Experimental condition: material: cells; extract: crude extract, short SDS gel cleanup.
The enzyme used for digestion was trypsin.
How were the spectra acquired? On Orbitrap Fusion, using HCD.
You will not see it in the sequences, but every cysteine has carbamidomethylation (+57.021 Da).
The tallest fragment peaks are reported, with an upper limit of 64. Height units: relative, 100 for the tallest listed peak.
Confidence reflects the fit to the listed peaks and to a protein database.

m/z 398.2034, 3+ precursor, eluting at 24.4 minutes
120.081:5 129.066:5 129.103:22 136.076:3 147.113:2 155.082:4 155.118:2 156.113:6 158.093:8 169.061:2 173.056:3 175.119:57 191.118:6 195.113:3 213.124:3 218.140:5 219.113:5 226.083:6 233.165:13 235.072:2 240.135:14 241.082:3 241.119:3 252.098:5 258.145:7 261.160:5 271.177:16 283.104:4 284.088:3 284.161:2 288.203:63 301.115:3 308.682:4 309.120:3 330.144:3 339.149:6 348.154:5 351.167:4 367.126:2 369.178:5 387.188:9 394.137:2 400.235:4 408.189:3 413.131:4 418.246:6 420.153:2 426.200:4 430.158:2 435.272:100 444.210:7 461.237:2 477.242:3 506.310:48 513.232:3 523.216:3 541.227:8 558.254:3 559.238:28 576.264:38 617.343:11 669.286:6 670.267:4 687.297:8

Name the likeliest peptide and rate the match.
* KEEGDQAFLR, 0.99

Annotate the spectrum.
y1 175.12
y2 288.20
y3 435.27
y3^2 218.14
y4 506.31
b2 258.15
b3 387.19
b4 444.21
b5 559.24
b6 687.30
y1-17 158.09
y2-17 271.18
y3-17 418.25
y5-17 617.34
b2-18 240.14
b2-17 241.12
b3-18 369.18
b4-18 426.20
b5-18 541.23
b6-18 669.29
b6-17 670.27
int(GD) 173.06
int(AF-28) 191.12
int(AF) 219.11
int(FL-28) 233.17
int(FL) 261.16
int(GDQ) 301.12
int(EGDQ) 430.16
immonium F 120.08

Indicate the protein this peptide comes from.
Bifunctional aconitate hydratase 2/2-methylisocitrate dehydratase (CFH80_05750, A0A2D3WGS5, Sulfurospirillum cavolei), residues 38 to 47 (shared; other genes: 1).

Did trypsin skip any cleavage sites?
Yes: after K1 (1 in all).

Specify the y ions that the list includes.
y1, y2, y3 and y4.